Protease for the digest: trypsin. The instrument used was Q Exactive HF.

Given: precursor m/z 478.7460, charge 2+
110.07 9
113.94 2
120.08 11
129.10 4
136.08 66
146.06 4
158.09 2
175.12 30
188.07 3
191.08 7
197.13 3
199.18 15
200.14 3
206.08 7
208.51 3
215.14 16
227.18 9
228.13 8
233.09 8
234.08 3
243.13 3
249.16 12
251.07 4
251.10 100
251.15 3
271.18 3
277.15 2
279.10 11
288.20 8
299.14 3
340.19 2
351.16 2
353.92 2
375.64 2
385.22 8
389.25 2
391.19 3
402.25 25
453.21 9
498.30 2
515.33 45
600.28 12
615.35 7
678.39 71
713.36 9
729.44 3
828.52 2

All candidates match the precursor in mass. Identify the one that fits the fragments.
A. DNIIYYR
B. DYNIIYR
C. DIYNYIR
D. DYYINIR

Candidate D.

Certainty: 99%
Fragment ions:
m/z 251.10: a2
m/z 678.39: y5
m/z 136.08: Y immonium
m/z 515.33: y4
m/z 175.12: y1
m/z 402.25: y3
m/z 249.16: internal YI-CO
m/z 279.10: b2
m/z 385.22: y3-NH3
m/z 288.20: y2
m/z 228.13: internal IN
m/z 271.18: y2-NH3
m/z 200.14: internal IN-CO
m/z 498.30: y4-NH3
m/z 277.15: internal YI
m/z 158.09: y1-NH3